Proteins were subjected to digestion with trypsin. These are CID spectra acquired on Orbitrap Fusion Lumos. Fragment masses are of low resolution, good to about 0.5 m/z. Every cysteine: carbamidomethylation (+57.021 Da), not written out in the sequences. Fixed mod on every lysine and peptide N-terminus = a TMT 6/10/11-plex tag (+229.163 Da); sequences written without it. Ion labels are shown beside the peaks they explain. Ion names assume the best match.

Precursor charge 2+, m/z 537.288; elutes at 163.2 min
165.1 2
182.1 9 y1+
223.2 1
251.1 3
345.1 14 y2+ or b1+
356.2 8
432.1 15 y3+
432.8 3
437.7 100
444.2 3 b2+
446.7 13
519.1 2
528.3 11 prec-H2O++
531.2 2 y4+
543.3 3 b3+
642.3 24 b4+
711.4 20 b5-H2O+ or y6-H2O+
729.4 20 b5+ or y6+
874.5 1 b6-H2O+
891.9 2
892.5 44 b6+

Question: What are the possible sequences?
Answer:
1. DVVVSYY [very high, 99%]

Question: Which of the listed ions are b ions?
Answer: b2, b3, b4 and b6.